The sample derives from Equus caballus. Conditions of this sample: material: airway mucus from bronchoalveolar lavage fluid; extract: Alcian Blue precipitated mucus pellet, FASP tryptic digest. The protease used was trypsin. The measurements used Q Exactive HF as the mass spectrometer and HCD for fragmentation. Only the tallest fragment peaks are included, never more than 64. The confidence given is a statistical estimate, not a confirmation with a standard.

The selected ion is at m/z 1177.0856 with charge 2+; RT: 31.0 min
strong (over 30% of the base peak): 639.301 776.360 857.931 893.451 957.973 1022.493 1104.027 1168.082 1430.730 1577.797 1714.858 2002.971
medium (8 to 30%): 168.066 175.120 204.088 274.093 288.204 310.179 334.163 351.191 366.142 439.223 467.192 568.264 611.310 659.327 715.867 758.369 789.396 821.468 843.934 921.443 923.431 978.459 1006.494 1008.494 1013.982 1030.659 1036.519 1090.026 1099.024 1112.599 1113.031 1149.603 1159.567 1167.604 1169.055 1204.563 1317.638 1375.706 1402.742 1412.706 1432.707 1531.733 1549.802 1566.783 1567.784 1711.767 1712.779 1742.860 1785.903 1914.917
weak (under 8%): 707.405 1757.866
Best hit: RH[+57.0215]PYFYGPELLFHAEEYK (0.90)
Modifications: carbamidomethylation on H2
Molecular formula: C113H153N27O29
Monoisotopic mass: 2352.1328 Da
Mass error: +10.1 ppm
Explained intensity: 75%
Bonds covered: 15 of 17
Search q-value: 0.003
Protein match: Albumin (ALB, P35747)
Taxon: Equus caballus
Precursor neutral mass: 2352.157 Da
Residues the ladder does not order: P3-Y4, P8-E9
Fragment annotation: 310.179 -> y2, 439.223 -> y3, 568.264 -> y4, 639.301 -> y5, 776.360 -> y6, 923.431 -> y7, 1036.519 -> y8, 1149.603 -> y9, 1375.706 -> y11, 1432.707 -> y12, 1742.860 -> y14, 2002.971 -> y16, 1099.024 -> y17^2, 351.191 -> b2, 611.310 -> b4, 758.369 -> b5, 921.443 -> b6, 978.459 -> b7, 1204.563 -> b9, 1317.638 -> b10, 659.327 -> b10^2, 1430.730 -> b11, 715.867 -> b11^2, 1577.797 -> b12, 789.396 -> b12^2, 1714.858 -> b13, 857.931 -> b13^2, 1785.903 -> b14, 893.451 -> b14^2, 1914.917 -> b15, 957.973 -> b15^2, 1022.493 -> b16^2, 1104.027 -> b17^2, 1090.026 -> y17-H2O^2, 334.163 -> b2-NH3, 1412.706 -> b11-H2O, 1013.982 -> b16-NH3^2, 1402.742 -> a11, 1549.802 -> a12, 1168.082 -> parent-H2O^2, 467.192 -> int(HAEE)